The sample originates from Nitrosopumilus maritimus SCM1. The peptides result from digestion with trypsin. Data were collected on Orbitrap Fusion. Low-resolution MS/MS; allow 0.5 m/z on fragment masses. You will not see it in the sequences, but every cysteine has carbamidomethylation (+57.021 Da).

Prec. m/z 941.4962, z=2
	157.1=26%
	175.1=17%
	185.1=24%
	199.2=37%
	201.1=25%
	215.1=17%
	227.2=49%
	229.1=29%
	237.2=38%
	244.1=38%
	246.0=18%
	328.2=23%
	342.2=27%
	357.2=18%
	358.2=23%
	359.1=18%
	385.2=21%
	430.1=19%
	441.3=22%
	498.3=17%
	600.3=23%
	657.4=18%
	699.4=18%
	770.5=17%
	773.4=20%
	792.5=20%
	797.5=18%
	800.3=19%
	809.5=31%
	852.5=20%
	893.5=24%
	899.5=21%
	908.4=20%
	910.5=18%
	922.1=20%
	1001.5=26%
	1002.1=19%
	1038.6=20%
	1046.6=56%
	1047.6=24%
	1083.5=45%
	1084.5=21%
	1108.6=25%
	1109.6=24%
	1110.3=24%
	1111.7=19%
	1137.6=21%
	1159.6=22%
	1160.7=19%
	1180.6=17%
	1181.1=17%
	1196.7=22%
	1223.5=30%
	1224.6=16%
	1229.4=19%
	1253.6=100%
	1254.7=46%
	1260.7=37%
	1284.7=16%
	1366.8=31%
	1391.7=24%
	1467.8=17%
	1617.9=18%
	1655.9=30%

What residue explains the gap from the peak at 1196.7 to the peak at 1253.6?
With a residue mass of 57.0, glycine (G) matches the gap of 56.9.

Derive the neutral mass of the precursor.
1880.978 Da; that is (m/z − 1.00728) times 2.

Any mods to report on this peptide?
No, none.

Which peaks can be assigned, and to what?
y11	1253.6
b2	227.2
y11 isotope	1254.7
y9	1083.5
a2	199.2
y12	1366.8
y15	1655.9
y1-H2O	157.1
y10	1196.7
y9 isotope	1084.5
y1	175.1
y13	1467.8
b5-H2O	498.3

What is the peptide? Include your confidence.
IISTTIGISEIYDDSVR (confident)

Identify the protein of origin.
Exosome complex component Rrp4 (rrp4, A9A5C8), residues 32 to 48.